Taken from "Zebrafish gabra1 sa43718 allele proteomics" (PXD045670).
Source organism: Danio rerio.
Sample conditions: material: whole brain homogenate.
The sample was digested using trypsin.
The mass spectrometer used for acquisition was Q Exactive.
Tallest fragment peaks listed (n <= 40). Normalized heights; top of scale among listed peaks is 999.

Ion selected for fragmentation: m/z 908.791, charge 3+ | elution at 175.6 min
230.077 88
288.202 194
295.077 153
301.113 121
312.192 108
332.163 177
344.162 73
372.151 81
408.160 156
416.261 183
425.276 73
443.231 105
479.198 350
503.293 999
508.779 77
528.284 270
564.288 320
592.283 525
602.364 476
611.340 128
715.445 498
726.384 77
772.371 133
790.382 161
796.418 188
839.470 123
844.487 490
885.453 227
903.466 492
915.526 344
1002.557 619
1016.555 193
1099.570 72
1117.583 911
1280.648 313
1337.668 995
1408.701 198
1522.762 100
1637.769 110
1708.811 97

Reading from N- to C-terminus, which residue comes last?
Arginine (R).

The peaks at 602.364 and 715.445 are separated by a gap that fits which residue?
gap=113.081; residue=leucine or isoleucine (L/I); residue mass=113.084

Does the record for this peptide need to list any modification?
Yes, modified as follows: oxidation on M3 and oxidation on M4.

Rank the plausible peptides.
ALM[Oxidation]M[Oxidation]LPTIIADNAGYDSAELVSQLR, probability 0.99

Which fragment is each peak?
288.20 -> y2, 416.26 -> y3, 503.29 -> y4, 602.36 -> y5, 715.45 -> y6, 844.49 -> y7, 915.53 -> y8, 1002.56 -> y9, 1117.58 -> y10, 1280.65 -> y11, 1337.67 -> y12, 1408.70 -> y13, 1637.77 -> y15, 1708.81 -> y16, 332.16 -> b3, 479.20 -> b4, 592.28 -> b5, 790.38 -> b7, 903.47 -> b8, 1016.56 -> b9, 1099.57 -> y10-H2O, 528.28 -> b5-CH4SO, 726.38 -> b7-CH4SO, 772.37 -> b7-H2O, 839.47 -> b8-CH4SO, 885.45 -> b8-H2O, 564.29 -> a5, 230.08 -> DN internal, 295.08 -> M[Oxidation]M[Oxidation] internal, 301.11 -> ADN internal, 312.19 -> LPT internal, 372.15 -> ADNA internal, 408.16 -> LM[Oxidation]M[Oxidation] internal, 425.28 -> LPTI internal, 611.34 -> PTIIAD internal

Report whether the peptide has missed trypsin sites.
No missed sites.